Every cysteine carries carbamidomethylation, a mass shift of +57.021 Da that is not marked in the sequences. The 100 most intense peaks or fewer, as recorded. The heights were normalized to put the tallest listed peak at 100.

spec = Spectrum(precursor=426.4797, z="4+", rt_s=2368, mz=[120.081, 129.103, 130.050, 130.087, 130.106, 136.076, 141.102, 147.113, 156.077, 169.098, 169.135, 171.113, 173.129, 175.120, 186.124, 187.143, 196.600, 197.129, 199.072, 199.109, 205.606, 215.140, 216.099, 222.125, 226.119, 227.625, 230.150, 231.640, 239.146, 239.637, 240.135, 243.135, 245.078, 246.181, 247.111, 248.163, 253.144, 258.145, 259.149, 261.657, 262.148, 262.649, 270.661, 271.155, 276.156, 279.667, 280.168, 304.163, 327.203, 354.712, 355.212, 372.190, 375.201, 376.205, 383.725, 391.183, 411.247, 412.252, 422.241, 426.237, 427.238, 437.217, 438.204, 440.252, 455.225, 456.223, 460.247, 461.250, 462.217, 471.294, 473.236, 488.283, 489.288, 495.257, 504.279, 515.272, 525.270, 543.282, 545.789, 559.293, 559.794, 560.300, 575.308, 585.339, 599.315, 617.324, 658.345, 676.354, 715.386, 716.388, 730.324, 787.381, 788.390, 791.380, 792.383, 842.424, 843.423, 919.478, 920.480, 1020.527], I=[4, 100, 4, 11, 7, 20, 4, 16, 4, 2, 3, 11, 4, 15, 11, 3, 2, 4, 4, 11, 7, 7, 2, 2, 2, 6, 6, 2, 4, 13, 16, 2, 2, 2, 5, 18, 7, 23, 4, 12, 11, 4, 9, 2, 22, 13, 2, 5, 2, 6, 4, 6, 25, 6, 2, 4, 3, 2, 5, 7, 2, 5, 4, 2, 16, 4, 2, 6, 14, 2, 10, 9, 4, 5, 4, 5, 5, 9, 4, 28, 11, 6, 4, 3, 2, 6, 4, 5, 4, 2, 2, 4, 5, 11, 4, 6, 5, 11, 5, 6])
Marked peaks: {"129.103": "y1-H2O", "130.087": "y1-NH3", "130.106": "y1-H2O iso1", "147.113": "y1", "230.150": "a2", "240.135": "b2-H2O", "258.145": "b2", "259.149": "b2 iso1", "276.156": "y2", "327.203": "internal PTK", "372.190": "b3", "391.183": "y3", "426.237": "internal NTLP", "427.238": "internal NTLP iso1", "455.225": "b4-H2O", "460.247": "y8++", "462.217": "y4", "473.236": "b4", "543.282": "internal PTKDT", "559.293": "y10++", "559.794": "y10++ iso1", "560.300": "y10++ iso2", "575.308": "y5", "658.345": "y6-H2O", "676.354": "y6", "791.380": "y7", "792.383": "y7 iso1", "919.478": "y8", "920.480": "y8 iso1", "1020.527": "y9"}
Sequences that fit:
* EKNTLPTKDTIADEK (0.99)
Mods: none
Formula: C72H123N19O28
Explained intensity: 48%
Cleavages seen: 13 of 14
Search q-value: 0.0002

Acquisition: The sample was prepared from Nematostella vectensis. Three female polyps per tube frozen in liquid nitrogen, lysed in 8 M urea/400 mM ammonium bicarbonate, centrifuged, BCA assay; 10 µg protein analysed by LC-MS/MS on Q Exactive Plus, label-free quantification, technical triplicates. Sample details: material: whole polyps (3 females pooled); strain: North Carolina population; treatment: control (20 °C, normal conditions). The sample was digested using trypsin. MS2 fragmentation method: HCD.